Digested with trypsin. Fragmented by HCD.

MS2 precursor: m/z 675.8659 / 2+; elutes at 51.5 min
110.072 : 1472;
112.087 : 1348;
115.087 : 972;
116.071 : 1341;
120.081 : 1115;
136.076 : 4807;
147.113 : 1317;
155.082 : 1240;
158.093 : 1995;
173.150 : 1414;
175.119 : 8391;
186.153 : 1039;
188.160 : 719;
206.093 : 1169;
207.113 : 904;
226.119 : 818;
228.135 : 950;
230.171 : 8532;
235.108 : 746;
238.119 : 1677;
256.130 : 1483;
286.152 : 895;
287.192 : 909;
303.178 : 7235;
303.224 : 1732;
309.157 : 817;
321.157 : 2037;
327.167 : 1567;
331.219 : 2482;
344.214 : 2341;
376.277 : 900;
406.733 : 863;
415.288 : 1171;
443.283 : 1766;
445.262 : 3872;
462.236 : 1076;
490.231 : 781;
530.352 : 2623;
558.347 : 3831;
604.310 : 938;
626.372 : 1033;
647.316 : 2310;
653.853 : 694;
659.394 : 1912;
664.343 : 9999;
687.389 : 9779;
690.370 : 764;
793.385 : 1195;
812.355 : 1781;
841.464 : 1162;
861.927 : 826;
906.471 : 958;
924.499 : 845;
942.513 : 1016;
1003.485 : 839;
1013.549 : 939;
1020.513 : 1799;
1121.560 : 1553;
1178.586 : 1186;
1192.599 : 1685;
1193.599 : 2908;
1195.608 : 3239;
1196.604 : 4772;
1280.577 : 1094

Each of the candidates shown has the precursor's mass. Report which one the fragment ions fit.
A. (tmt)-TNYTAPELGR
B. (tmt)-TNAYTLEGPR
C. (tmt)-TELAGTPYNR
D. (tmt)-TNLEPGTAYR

Choose D, (tmt)-TNLEPGTAYR. Per candidate, the matched b and y ions number 5 for A, 5 for B, 3 for C and 12 for D.

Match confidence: 99%
Assignments: imm R-NH3 at 112.087, imm Y at 136.076, int. PG at 155.082, y1-NH3 at 158.093, y1 at 175.119, int. AY-CO at 207.113, int. NL at 228.135, intact tag at 230.171, int. AY at 235.108, int. PGT-H2O at 238.119, int. PGT at 256.130, a1 at 303.224, y2-NH3 at 321.157, int. PGTA at 327.167, b1 at 331.219, b2 at 445.262, int. PGTAY at 490.231, a3 at 530.352, b3 at 558.347, y6-NH3 at 647.316, a4 at 659.394, y6 at 664.343, b4 at 687.389, y7 at 793.385, b6 at 841.464, y8 at 906.471, b7-H2O at 924.499, b7 at 942.513, y9-NH3 at 1003.485, b8 at 1013.549, y9 at 1020.513